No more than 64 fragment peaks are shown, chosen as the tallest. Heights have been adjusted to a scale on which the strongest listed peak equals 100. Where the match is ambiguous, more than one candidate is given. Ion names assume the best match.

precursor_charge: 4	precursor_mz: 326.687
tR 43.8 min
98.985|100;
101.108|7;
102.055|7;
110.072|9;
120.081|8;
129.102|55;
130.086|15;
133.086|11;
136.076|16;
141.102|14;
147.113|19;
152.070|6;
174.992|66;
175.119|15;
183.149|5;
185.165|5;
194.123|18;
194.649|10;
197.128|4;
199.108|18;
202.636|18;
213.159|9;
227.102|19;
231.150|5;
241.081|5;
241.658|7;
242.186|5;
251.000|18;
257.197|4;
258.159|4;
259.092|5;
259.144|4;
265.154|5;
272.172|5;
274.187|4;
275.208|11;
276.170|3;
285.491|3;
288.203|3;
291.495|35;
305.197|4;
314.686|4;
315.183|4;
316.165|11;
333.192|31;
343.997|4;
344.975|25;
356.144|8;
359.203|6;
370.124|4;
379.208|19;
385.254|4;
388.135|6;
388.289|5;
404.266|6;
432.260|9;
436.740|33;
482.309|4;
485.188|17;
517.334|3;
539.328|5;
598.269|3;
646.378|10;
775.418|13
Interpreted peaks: 147.113 (y1 +K) | 275.208 (y2 +K) | 388.289 (y3 +I) | 194.649 (y3(2+)) | 517.334 (y4 +E) | 646.378 (y5 +E) | 775.418 (y6 +E) | 259.144 (y6(3+)) | 436.740 (y7(2+) +P) | 291.495 (y7(3+)) | 276.170 (b2 +KF) | 333.192 (b3 +G) | 432.260 (b4 +V) | 129.102 (y1-H2O) | 130.086 (y1-NH3) | 257.197 (y2-H2O) | 314.686 (y5-H2O(2+)) | 379.208 (y6-H2O(2+)) | 258.159 (b2-H2O) | 315.183 (b3-H2O) | 316.165 (b3-NH3) | 101.108 (a1) | 305.197 (a3) | 404.266 (a4) | 356.144 (PEE internal) | 370.124 (EEE-H2O internal) | 388.135 (EEE internal) | 485.188 (PEEE internal) | 598.269 (PEEEI internal) | 102.055 (Imm-E) | 120.081 (Imm-F)
Best match: KFGVPEEEIKK - 99%
Chemical formula: C60H98N14O18
Monoisotopic mass: 1302.7184 Da
Backbone bonds with an ion: 9 of 10
Observed mass: 1302.719 Da

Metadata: This one is from Homo sapiens. Sample details: strain: HEK293T; material: cells. The peptides come from proteins digested with trypsin. For these spectra the fragmentation method was HCD.